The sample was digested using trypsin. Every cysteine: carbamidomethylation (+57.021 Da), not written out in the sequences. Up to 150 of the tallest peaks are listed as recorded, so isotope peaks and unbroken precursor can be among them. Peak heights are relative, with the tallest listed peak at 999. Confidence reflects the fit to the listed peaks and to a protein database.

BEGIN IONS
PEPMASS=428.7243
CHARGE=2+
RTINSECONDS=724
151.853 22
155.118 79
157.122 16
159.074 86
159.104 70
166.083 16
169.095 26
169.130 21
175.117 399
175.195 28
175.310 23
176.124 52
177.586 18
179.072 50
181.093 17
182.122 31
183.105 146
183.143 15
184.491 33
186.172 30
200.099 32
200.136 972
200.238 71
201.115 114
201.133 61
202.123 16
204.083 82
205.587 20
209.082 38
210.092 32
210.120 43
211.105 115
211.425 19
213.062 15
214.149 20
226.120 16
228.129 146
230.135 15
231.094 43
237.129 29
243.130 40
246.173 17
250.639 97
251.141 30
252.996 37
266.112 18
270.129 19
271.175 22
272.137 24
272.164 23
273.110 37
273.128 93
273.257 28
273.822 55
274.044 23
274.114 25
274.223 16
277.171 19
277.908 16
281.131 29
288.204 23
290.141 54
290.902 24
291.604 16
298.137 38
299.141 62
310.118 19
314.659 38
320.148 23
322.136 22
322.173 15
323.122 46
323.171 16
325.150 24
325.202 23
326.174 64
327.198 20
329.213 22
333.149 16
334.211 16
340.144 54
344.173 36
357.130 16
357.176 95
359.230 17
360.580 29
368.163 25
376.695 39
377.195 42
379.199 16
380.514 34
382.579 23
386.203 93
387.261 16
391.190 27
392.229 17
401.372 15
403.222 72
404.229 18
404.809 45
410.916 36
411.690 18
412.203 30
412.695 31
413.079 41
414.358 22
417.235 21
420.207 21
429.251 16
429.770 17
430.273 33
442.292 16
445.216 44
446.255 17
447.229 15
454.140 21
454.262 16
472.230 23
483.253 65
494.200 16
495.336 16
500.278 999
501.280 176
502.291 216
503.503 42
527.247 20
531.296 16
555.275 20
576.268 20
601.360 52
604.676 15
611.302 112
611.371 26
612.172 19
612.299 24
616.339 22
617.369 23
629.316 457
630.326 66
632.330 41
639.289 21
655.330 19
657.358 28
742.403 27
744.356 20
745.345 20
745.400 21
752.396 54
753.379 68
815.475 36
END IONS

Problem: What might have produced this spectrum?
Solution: NLEPLDR
Confidence in the match: 0.98

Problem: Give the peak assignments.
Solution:
* 175.117 = y1
* 176.124 = y1 13C
* 200.136 = a2
* 210.120 = b2-H2O
* 211.105 = b2-NH3
* 228.129 = b2
* 243.130 = int(LE)
* 250.639 = y4²⁺
* 251.141 = y4²⁺ 13C
* 272.137 = y2-H2O
* 273.110 = y2-NH3
* 290.141 = y2
* 340.144 = b3-NH3
* 357.176 = b3
* 386.203 = y3-NH3
* 403.222 = y3
* 404.229 = y3 13C
* 420.207 = precursor-NH3²⁺
* 483.253 = y4-NH3
* 500.278 = y4
* 501.280 = y4 13C
* 611.302 = y5-H2O
* 612.299 = y5-H2O 13C
* 629.316 = y5
* 630.326 = y5 13C
* 742.403 = y6

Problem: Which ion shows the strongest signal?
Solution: m/z 500.278 is assigned as y4, that is, the last 4 residues (PLDR), charge 1+.

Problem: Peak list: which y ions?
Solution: y1, y2, y3, y4, y5 and y6.